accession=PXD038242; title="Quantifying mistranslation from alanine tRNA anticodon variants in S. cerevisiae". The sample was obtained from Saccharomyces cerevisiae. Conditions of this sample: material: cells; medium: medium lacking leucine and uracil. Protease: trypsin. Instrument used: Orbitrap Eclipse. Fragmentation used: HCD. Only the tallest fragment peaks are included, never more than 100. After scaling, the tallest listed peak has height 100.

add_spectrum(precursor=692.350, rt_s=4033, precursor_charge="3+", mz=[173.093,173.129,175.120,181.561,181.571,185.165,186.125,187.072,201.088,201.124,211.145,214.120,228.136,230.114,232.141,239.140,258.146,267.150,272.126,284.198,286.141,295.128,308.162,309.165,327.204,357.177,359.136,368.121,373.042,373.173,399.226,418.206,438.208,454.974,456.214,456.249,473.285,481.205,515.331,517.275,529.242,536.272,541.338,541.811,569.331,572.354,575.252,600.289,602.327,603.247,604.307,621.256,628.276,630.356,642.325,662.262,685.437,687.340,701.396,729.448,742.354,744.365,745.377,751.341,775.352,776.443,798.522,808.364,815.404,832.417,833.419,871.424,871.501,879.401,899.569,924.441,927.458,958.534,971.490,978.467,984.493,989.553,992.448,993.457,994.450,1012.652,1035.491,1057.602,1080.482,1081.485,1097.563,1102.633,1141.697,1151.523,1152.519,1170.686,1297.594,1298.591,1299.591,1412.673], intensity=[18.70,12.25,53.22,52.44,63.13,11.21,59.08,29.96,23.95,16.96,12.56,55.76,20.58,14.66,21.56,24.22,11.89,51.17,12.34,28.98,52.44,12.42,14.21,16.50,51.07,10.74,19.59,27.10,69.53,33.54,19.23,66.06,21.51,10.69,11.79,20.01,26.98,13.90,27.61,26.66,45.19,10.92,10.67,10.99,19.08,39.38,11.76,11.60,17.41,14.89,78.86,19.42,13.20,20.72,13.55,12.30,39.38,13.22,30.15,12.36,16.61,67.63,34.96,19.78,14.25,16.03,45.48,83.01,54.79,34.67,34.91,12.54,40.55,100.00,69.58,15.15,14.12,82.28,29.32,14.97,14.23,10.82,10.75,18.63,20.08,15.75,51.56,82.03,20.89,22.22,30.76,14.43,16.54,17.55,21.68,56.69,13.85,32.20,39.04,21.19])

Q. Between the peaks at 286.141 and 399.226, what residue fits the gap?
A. The gap comes to 113.085. The residue that fits is leucine or isoleucine (L/I), residue mass 113.084.

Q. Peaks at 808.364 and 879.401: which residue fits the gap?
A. The gap equals 71.037 and corresponds to alanine (A), which has a residue mass of 71.037.

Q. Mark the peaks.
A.
mz,ion
175.120,y1 +R
418.206,y4 +GGE
517.275,y5 +V
604.307,y6 +S
751.341,y7 +M[Oxidation]
808.364,y8 +G
879.401,y9 +A
978.467,y10 +V
1035.491,y11 +G
187.072,b2 +GE
286.141,b3 +V
399.226,b4 +I
569.331,b5 +K[Acetyl]
927.458,b8 +GWD
1097.563,b10 +IG
687.340,y7-CH4SO
744.365,y8-CH4SO
815.404,y9-CH4SO
971.490,y11-CH4SO
258.146,a3
541.338,a5
214.120,int VGG
228.136,int GVA
359.136,int GWD
529.242,int K[Acetyl]GWD

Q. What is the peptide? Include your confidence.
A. GEVIK[Acetyl]GWDIGVAGM[Oxidation]SVGGER
Conf.: secure, 99%
Runners-up: none found

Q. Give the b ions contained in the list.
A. b2, b3, b4, b5, b8 and b10.

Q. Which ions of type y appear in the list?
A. y1, y4, y5, y6, y7, y8, y9, y10 and y11.

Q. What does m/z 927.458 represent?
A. The ion b8 accounts for m/z 927.458: the first 8 residues (GEVIKGWD), charge 1+.